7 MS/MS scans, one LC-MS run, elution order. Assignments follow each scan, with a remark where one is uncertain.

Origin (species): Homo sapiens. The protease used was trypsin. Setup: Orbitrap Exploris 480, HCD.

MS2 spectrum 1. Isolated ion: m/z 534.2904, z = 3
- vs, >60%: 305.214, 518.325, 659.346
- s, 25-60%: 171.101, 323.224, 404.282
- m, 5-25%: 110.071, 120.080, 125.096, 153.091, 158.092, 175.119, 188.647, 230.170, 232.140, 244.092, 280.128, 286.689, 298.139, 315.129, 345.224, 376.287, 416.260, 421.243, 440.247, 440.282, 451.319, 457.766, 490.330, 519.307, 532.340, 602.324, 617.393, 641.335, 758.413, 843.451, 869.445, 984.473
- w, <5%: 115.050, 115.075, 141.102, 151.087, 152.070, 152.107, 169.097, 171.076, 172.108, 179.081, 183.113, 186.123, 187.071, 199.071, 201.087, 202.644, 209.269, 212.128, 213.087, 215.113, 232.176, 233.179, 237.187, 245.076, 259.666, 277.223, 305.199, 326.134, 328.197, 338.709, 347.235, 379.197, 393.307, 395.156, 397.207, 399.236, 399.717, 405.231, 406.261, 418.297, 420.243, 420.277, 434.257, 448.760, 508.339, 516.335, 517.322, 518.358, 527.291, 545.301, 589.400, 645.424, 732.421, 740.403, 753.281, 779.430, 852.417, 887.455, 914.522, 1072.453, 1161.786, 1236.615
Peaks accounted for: 175.119 -> y1 | 232.140 -> y2 | 345.224 -> y3 | 416.260 -> y4 | 545.301 -> y5 | 602.324 -> y6 | 659.346 -> y7 | 758.413 -> y8 | 869.445 -> y9 | 984.473 -> y10 | 404.282 -> b1 | 518.325 -> b2 | 617.393 -> b3 | 732.421 -> b4 | 843.451 -> b5 | 158.092 -> y1-NH3 | 215.113 -> y2-NH3 | 328.197 -> y3-NH3 | 399.236 -> y4-NH3 | 527.291 -> y5-H2O | 641.335 -> y7-H2O | 740.403 -> y8-H2O | 852.417 -> y9-NH3 | 376.287 -> a1 | 490.330 -> a2 | 589.400 -> a3 | 115.050 -> GG internal | 187.071 -> GE internal | 201.087 -> EA internal | 244.092 -> GGE internal | 315.129 -> GGEA internal | 326.134 -> VDE[Dehydrated] internal | 305.214 -> intact tag
Candidate sequences: {"[TMTpro]-VNVDE[Dehydrated]VGGEALGR": "leaning", "[TMTpro]-VNVD[Dehydrated]EVGGEALGR": "doubtful"}

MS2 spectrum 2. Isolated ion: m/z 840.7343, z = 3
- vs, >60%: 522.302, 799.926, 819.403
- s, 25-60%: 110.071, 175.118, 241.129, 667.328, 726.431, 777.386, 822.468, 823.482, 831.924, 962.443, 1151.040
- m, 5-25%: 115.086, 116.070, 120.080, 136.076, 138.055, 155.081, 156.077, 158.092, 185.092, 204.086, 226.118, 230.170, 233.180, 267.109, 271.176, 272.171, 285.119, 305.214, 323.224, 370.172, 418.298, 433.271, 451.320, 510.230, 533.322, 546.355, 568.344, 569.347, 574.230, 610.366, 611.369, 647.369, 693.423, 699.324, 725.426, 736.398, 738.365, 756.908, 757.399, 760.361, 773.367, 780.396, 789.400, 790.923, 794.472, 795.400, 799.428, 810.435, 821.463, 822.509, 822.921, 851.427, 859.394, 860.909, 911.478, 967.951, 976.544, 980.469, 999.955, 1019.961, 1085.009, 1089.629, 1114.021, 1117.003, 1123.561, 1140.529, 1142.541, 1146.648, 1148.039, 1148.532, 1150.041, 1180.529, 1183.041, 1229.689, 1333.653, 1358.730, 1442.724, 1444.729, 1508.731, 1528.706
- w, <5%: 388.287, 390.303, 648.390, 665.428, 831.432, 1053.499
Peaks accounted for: 175.118 -> y1 | 522.302 -> y4 | 736.398 -> y6 | 851.427 -> y7 | 980.469 -> y8 | 699.324 -> y11^2 | 418.298 -> b1 | 533.322 -> b2 | 647.369 -> b3 | 810.435 -> b4 | 911.478 -> b5 | 1123.561 -> b7 | 999.955 -> b14^2 | 1117.003 -> b16^2 | 158.092 -> y1-NH3 | 271.176 -> y2-NH3 | 1333.653 -> y11-CH4SO | 667.328 -> y11-CH4SO^2 | 390.303 -> a1 | 819.403 -> parent-CH4SO^3 | 136.076 -> imm. Y | 305.214 -> intact tag
Candidate sequences: {"[TMTpro]-IN[Deamidated]NYTPDM[Oxidation]NREDVDYAIR": "confident"}
Monoisotopic mass: 2519.1923 Da
Error: -4.5 ppm

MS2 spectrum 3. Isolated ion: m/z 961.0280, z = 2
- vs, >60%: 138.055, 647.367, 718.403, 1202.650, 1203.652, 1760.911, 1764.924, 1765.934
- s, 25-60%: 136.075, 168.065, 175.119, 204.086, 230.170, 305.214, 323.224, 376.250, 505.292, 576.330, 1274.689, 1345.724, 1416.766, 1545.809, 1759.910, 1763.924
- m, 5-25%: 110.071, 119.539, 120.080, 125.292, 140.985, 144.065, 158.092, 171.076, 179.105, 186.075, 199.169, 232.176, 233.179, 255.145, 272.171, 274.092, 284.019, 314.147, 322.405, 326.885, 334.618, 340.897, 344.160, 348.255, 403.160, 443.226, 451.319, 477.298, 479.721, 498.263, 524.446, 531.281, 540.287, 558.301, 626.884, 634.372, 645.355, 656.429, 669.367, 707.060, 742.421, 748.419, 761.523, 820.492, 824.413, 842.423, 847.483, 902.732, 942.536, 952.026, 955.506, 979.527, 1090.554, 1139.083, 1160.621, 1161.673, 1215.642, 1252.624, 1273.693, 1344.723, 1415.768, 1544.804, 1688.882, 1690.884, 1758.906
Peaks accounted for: 175.119 -> y1 | 272.171 -> y2 | 558.301 -> y5 | 742.421 -> y7 | 942.536 -> y9 | 1202.650 -> y11 | 1273.693 -> y12 | 1344.723 -> y13 | 1415.768 -> y14 | 1544.804 -> y15 | 376.250 -> b1 | 505.292 -> b2 | 576.330 -> b3 | 647.367 -> b4 | 718.403 -> b5 | 158.092 -> y1-NH3 | 255.145 -> y2-NH3 | 540.287 -> y5-H2O | 1160.621 -> b9-H2O | 348.255 -> a1 | 477.298 -> a2 | 645.355 -> PYTVLA internal | 136.075 -> imm. Y | 305.214 -> intact tag | 1203.652 -> y11 isotope | 1274.689 -> y12 isotope | 1345.724 -> y13 isotope | 1416.766 -> y14 isotope | 1545.809 -> y15 isotope
Candidate sequences: {"[TMTpro]-AEAAAPYTVLAQSAPR via the M+1 peak": "confident"}
Monoisotopic mass: 1919.0437 Da

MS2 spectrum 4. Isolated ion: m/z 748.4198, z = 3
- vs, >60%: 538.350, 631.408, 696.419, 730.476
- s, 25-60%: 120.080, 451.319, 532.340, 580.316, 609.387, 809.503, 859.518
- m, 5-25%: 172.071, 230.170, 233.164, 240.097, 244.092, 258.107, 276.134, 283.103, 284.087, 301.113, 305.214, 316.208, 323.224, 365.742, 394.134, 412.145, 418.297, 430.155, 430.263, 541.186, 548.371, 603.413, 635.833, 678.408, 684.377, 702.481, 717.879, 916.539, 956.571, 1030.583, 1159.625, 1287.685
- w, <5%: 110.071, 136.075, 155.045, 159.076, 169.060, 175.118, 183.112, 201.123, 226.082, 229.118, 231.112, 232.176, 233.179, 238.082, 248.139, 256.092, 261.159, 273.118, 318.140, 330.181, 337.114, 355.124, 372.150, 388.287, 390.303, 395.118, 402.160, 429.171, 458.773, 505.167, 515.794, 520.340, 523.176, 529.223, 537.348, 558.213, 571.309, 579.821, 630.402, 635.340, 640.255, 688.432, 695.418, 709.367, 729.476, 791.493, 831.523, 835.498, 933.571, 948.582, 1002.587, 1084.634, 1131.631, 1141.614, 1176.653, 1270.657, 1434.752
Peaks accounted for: 451.319 -> y1 | 538.350 -> y2 | 609.387 -> y3 | 696.419 -> y4 | 809.503 -> y5 | 956.571 -> y6 | 1084.634 -> y7 | 571.309 -> y13^3 | 418.297 -> b1 | 532.340 -> b2 | 631.408 -> b3 | 730.476 -> b4 | 859.518 -> b5 | 916.539 -> b6 | 1030.583 -> b7 | 1159.625 -> b8 | 1287.685 -> b9 | 1434.752 -> b10 | 520.340 -> y2-H2O | 678.408 -> y4-H2O | 791.493 -> y5-H2O | 1141.614 -> b8-H2O | 1270.657 -> b9-NH3 | 390.303 -> a1 | 603.413 -> a3 | 702.481 -> a4 | 831.523 -> a5 | 1002.587 -> a7 | 1131.631 -> a8 | 159.076 -> SA internal | 172.071 -> GN internal | 183.112 -> IS-H2O internal | 201.123 -> IS internal | 226.082 -> NE-H2O internal | 229.118 -> VE internal | 233.164 -> FI-CO internal | 240.097 -> EQ-H2O internal | 244.092 -> NE internal | 248.139 -> QF-CO internal | 258.107 -> EQ internal | 261.159 -> FI internal | 276.134 -> QF internal | 283.103 -> EGN-H2O internal | 301.113 -> EGN internal | 372.150 -> NEQ internal | 429.171 -> GNEQ internal | 430.155 -> EGNE internal | 120.080 -> imm. F | 305.214 -> intact tag
Candidate sequences: {"[TMTpro]-INVVEGNEQFISASK[TMTpro]": "confident"}
Monoisotopic mass: 2242.2454 Da
Error: -3.5 ppm
Peptide ends: one end was not made by the enzyme

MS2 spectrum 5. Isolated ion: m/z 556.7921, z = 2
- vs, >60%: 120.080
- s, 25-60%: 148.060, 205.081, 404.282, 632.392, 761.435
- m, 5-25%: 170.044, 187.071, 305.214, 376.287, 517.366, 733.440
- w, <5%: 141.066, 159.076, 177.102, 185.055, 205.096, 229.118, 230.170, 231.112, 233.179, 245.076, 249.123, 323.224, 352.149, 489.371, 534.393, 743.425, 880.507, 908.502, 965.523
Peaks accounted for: 148.060 -> y1 | 205.081 -> y2 | 352.149 -> y3 | 404.282 -> b1 | 517.366 -> b2 | 632.392 -> b3 | 761.435 -> b4 | 908.502 -> b5 | 965.523 -> b6 | 187.071 -> y2-H2O | 743.425 -> b4-H2O | 376.287 -> a1 | 489.371 -> a2 | 733.440 -> a4 | 880.507 -> a5 | 177.102 -> FG-CO internal | 205.096 -> FG internal | 229.118 -> ID internal | 245.076 -> DQ[Deamidated] internal | 120.080 -> imm. F | 305.214 -> intact tag
Candidate sequences: {"[TMTpro]-VIDQ[Deamidated]FGE": "confident"}
Monoisotopic mass: 1111.5722 Da
Error: -2.3 ppm

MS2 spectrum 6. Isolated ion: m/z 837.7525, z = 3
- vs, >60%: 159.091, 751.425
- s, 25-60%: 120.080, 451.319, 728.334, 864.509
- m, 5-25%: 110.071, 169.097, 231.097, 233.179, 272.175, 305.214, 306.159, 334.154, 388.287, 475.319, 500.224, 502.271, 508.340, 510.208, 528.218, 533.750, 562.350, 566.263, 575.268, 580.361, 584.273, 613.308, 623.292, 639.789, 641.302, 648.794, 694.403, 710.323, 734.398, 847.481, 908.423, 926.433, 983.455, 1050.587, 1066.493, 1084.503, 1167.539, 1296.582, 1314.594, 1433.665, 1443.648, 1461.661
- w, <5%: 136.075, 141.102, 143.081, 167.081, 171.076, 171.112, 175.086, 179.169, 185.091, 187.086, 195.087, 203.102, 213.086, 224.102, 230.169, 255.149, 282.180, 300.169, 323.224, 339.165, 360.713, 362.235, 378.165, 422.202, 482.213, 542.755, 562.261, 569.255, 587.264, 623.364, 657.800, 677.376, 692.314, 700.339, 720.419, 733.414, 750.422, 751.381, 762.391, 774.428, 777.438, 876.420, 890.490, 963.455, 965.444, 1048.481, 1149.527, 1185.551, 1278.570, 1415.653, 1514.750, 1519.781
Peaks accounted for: 451.319 -> y1 | 580.361 -> y2 | 694.403 -> y3 | 751.425 -> y4 | 864.509 -> y5 | 1050.587 -> y6 | 528.218 -> b5 | 641.302 -> b6 | 728.334 -> b7 | 926.433 -> b9 | 983.455 -> b10 | 1084.503 -> b11 | 542.755 -> b11^2 | 1185.551 -> b12 | 1314.594 -> b13 | 657.800 -> b13^2 | 1461.661 -> b14 | 562.350 -> y2-H2O | 677.376 -> y3-NH3 | 733.414 -> y4-H2O | 734.398 -> y4-NH3 | 847.481 -> y5-NH3 | 510.208 -> b5-H2O | 623.292 -> b6-H2O | 710.323 -> b7-H2O | 908.423 -> b9-H2O | 965.444 -> b10-H2O | 1066.493 -> b11-H2O | 533.750 -> b11-H2O^2 | 1167.539 -> b12-H2O | 584.273 -> b12-H2O^2 | 1296.582 -> b13-H2O | 648.794 -> b13-H2O^2 | 1443.648 -> b14-H2O | 500.224 -> a5 | 613.308 -> a6 | 700.339 -> a7 | 1433.665 -> a14 | 167.081 -> SP-H2O internal | 171.112 -> LG internal | 185.091 -> SP internal | 195.087 -> GH internal | 203.102 -> TT internal | 213.086 -> TE-H2O internal | 231.097 -> TE internal | 272.175 -> WL-CO internal | 300.169 -> WL internal | 306.159 -> FW-CO internal | 334.154 -> FW internal | 378.165 -> TEF internal | 587.264 -> PTGTTE internal | 110.071 -> imm. H | 120.080 -> imm. F | 159.091 -> imm. W | 305.214 -> intact tag
Candidate sequences: {"EGFGHLSPTGTTEFWLGNEK[TMTpro]": "confident"}
Monoisotopic mass: 2510.2402 Da
Error: -1.8 ppm

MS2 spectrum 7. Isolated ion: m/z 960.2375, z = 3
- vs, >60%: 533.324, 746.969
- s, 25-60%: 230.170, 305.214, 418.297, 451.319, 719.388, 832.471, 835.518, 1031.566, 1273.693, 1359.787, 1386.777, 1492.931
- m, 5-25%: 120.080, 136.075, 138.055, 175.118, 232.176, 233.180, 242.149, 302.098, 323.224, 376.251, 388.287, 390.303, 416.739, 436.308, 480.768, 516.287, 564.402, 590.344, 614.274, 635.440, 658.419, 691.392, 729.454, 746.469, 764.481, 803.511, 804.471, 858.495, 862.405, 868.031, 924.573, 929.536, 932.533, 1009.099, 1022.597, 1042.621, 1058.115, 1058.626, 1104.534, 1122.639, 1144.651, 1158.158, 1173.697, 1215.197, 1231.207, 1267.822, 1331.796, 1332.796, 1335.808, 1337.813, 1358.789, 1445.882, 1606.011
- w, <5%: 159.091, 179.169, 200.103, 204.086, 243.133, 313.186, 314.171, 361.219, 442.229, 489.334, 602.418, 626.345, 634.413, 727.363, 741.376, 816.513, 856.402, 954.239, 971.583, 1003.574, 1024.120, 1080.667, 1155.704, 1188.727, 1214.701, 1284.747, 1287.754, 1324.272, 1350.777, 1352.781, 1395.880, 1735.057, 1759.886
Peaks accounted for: 451.319 -> y1 | 564.402 -> y2 | 635.440 -> y3 | 764.481 -> y4 | 835.518 -> y5 | 1267.822 -> y6 | 634.413 -> y6^2 | 1395.880 -> y7 | 1492.931 -> y8 | 746.969 -> y8^2 | 1606.011 -> y9 | 803.511 -> y9^2 | 1735.057 -> y10 | 868.031 -> y10^2 | 924.573 -> y11^2 | 1024.120 -> y13^2 | 1080.667 -> y14^2 | 1173.697 -> y16^2 | 1231.207 -> y17^2 | 418.297 -> b1 | 533.324 -> b2 | 590.344 -> b3 | 719.388 -> b4 | 832.471 -> b5 | 1031.566 -> b7 | 1144.651 -> b8 | 1273.693 -> b9 | 1386.777 -> b10 | 1022.597 -> b13^2 | 1058.115 -> b14^2 | 1122.639 -> b15^2 | 1158.158 -> b16^2 | 1214.701 -> b17^2 | 746.469 -> y4-H2O | 390.303 -> a1 | 691.392 -> a4 | 804.471 -> a5 | 1003.574 -> a7 | 1358.789 -> a10 | 954.239 -> parent-H2O^3 | 200.103 -> QA internal | 242.149 -> IQ internal | 243.133 -> EI internal | 302.098 -> N[Deamidated]GE internal | 313.186 -> IQA internal | 314.171 -> ALE internal | 442.229 -> EIQA internal | 658.419 -> PQK[TMTpro] internal | 729.454 -> PQK[TMTpro]A internal | 858.495 -> PQK[TMTpro]AE internal | 929.536 -> PQK[TMTpro]AEA internal | 305.214 -> intact tag | 1058.626 -> b14^2 isotope | 1215.197 -> b17^2 isotope
Candidate sequences: {"[TMTpro]-LN[Deamidated]GEIQALELPQK[TMTpro]AEALK[TMTpro]": "confident"}
Monoisotopic mass: 2877.6997 Da
Error: -3.1 ppm